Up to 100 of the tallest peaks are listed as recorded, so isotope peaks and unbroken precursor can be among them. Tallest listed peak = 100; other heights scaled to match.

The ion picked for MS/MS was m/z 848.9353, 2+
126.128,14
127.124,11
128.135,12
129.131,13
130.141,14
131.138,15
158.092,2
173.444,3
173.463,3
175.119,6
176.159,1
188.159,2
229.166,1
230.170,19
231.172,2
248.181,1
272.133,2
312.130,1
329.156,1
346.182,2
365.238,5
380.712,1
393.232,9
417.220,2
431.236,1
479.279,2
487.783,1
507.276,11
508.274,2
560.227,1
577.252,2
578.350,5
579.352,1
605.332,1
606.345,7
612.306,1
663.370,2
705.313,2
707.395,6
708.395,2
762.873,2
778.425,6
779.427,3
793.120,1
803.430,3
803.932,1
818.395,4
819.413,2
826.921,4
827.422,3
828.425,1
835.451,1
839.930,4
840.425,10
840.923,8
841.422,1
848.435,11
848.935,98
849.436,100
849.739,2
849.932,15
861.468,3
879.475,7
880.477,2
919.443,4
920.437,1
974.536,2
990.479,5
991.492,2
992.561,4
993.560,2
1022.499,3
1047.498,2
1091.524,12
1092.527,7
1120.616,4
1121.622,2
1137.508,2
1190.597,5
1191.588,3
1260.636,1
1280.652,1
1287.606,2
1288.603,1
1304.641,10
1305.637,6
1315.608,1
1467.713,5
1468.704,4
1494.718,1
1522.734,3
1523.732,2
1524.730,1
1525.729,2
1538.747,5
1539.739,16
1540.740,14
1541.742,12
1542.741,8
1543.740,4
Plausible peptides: {"[TMT6plex]-YNVTATLQC[Carbamidomethyl]AGNR": "99%"}
Modified residues: a TMT 6/10/11-plex tag on the N-terminus and carbamidomethylation on C9
Molecular formula: C68[13C]4H118N21[15N]O23S
Monoisotopic mass: 1695.8565 Da
Mass error: -0.3 ppm
Bonds covered: 11 of 12
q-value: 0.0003
Order taken from the database: G11-N12
Annotated peaks: 126.128 reporter ion, 127.124 reporter ion, 128.135 reporter ion, 129.131 reporter ion, 130.141 reporter ion, 131.138 reporter ion, 158.092 y1-NH3+, 175.119 y1+, 230.170 intact tag, 231.172 intact tag iso1, 272.133 y2-NH3+, 329.156 y3-NH3+, 346.182 y3+, 365.238 a1+, 393.232 b1+, 417.220 y4+, 479.279 a2+, 507.276 b2+, 560.227 y5-NH3+, 577.252 y5+, 578.350 a3+, 579.352 a3+ iso1, 606.345 b3+, 705.313 y6+, 707.395 b4+, 708.395 b4+ iso1, 778.425 b5+, 779.427 b5+ iso1, 818.395 y7+, 839.930 parent-H2O++, 840.425 parent-NH3++, 840.923 parent-NH3++ iso1, 841.422 parent-NH3++ iso2, 848.935 parent++, 849.436 parent++ iso1, 849.932 parent++ iso2, 861.468 b6-H2O+, 879.475 b6+, 880.477 b6+ iso1, 919.443 y8+, 990.479 y9+, 992.561 b7+, 993.560 b7+ iso1, 1091.524 y10+, 1092.527 y10+ iso1, 1120.616 b8+, 1121.622 b8+ iso1, 1190.597 y11+, 1280.652 b9+, 1287.606 y12-NH3+, 1288.603 y12-NH3+ iso1, 1304.641 y12+, 1305.637 y12+ iso1, 1522.734 b12+, 1523.732 b12+ iso1, 1524.730 b12+ iso2, 1525.729 b12+ iso3

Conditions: organism=Arabidopsis thaliana. Sample details: material: seedling. Digestion of the proteins employed trypsin. Measured on Q Exactive (HCD).